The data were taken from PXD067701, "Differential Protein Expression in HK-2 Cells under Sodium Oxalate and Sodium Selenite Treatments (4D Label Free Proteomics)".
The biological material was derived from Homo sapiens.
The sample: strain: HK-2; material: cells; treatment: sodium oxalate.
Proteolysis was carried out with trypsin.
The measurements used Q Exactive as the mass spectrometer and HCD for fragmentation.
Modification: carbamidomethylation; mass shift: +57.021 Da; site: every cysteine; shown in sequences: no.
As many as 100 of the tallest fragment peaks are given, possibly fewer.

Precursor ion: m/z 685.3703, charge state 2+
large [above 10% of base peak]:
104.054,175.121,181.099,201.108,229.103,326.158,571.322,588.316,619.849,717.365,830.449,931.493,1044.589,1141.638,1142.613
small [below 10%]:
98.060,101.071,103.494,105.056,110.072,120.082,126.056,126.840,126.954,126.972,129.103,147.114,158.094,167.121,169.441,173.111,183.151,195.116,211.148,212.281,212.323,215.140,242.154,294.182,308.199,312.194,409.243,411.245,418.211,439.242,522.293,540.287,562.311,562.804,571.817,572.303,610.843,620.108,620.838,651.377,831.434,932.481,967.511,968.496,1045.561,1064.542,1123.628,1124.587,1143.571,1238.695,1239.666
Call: MPPLTLEGIQDR
Match confidence: very strong, 99%
Chemical formula: C59H100N16O19S; Precursor mass error: +13.8 ppm; Bonds covered: 9 of 11; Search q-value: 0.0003; Protein's organism: Homo sapiens; Measured neutral mass: 1368.726 Da; Cleavage: one end was not made by the enzyme; Residues the ladder does not order: G8-I9, Q10-D11
Identified fragments: 101.071 imm(Q), 104.054 imm(M), 105.056 imm(M) iso1, 158.094 y1-NH3, 167.121 internal PP-CO, 175.121 y1, 183.151 internal PL-CO, 195.116 internal PP, 201.108 a2, 211.148 internal PL, 215.140 internal LT, 229.103 b2, 242.154 internal IQ, 308.199 internal PPL, 312.194 internal PLT, 326.158 b3, 411.245 a4, 418.211 y3, 439.242 b4, 540.287 b5, 562.311 y10-H2O^2, 562.804 y10-NH3^2, 571.322 y10^2, 588.316 y5, 610.843 y11-H2O^2, 619.849 y11^2, 651.377 internal PPLTLE, 717.365 y6, 830.449 y7, 931.493 y8, 1044.589 y9, 1123.628 y10-H2O, 1141.638 y10, 1238.695 y11